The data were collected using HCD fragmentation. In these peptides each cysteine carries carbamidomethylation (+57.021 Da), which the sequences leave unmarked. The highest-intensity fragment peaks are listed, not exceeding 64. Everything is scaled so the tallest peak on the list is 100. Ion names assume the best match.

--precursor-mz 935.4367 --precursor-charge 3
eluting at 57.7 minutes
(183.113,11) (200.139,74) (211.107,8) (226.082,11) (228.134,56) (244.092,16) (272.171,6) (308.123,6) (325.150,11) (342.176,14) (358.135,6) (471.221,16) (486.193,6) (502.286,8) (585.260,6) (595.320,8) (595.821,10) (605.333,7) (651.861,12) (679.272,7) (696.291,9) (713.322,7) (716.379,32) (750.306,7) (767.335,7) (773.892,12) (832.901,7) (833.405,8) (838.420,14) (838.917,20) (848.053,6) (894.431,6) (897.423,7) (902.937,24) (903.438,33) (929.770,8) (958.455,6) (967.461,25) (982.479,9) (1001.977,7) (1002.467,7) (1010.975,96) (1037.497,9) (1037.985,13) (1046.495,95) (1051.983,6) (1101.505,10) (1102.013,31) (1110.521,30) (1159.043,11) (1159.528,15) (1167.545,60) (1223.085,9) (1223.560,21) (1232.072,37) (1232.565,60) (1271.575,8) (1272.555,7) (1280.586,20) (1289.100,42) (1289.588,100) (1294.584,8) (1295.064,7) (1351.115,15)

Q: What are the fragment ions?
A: a2 (200.139), b2-NH3 (211.107), int. NE-H2O (226.082), b2 (228.134), int. NE (244.092), y2 (272.171), b3-NH3 (325.150), b3 (342.176), int. NEN (358.135), b4 (471.221), int. NENQ (486.193), y8²⁺ (502.286), b5 (585.260), y10²⁺ (595.320), y10²⁺ iso1 (595.821), y5 (605.333), y11²⁺ (651.861), b6-NH3 (696.291), b6 (713.322), y12²⁺ (716.379), b7-NH3 (767.335), y13²⁺ (773.892), y14²⁺ (838.420), y14²⁺ iso1 (838.917), y15-NH3²⁺ (894.431), y23³⁺ (897.423), y15²⁺ (902.937), y15²⁺ iso1 (903.438), precursor-NH3³⁺ (929.770), y16-H2O²⁺ (958.455), y16²⁺ (967.461), y17-H2O²⁺ (1001.977), y17-NH3²⁺ (1002.467), y17²⁺ (1010.975), y18-H2O²⁺ (1037.497), y18-NH3²⁺ (1037.985), y18²⁺ (1046.495), y19-H2O²⁺ (1101.505), y19-NH3²⁺ (1102.013), y19²⁺ (1110.521), y20-NH3²⁺ (1159.043), y20²⁺ (1167.545), y21-NH3²⁺ (1223.560), y21²⁺ (1232.072), y21²⁺ iso1 (1232.565), y22-NH3²⁺ (1280.586), y22²⁺ (1289.100)

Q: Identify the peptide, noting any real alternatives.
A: NLNENQASEEEDELGELRELGYPR (confidence 0.99)